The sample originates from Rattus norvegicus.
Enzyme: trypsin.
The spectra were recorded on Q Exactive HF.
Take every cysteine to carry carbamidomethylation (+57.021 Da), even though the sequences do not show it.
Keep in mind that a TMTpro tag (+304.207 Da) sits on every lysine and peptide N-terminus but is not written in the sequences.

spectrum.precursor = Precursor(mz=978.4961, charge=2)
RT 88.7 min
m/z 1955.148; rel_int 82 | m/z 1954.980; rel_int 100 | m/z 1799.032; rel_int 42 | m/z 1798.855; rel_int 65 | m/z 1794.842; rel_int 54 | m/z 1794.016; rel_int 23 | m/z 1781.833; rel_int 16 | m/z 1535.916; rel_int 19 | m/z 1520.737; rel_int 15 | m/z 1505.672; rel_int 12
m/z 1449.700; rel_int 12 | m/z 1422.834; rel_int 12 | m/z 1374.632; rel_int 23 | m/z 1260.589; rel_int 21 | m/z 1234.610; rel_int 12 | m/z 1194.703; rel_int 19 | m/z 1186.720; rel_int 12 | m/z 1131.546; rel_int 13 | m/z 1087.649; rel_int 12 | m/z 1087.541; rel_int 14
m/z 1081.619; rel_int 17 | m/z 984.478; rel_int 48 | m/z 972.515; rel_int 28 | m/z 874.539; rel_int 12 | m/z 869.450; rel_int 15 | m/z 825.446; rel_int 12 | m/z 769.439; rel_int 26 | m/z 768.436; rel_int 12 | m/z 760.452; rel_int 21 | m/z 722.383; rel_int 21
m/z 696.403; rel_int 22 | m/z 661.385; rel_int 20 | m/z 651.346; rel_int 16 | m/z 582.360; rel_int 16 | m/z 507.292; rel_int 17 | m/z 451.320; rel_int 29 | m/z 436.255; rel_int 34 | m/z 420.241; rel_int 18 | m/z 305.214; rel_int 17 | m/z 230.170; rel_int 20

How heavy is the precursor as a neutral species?
The calculation (m/z − 1.00728) × 2 returns 1954.978 Da.

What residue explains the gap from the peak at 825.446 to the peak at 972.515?
Observed 147.069, residue mass 147.068, matched to phenylalanine (F).

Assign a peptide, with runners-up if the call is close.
{"MAGSAFDFENMK": "99%"}

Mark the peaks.
451.32 -> y1, 582.36 -> y2, 696.40 -> y3, 825.45 -> y4, 972.52 -> y5, 1087.54 -> y6, 1234.61 -> y7, 1449.70 -> y10, 1520.74 -> y11, 436.26 -> b1, 507.29 -> b2, 651.35 -> b4, 722.38 -> b5, 869.45 -> b6, 984.48 -> b7, 1131.55 -> b8, 1260.59 -> b9, 1374.63 -> b10, 1505.67 -> b11, 305.21 -> tag ion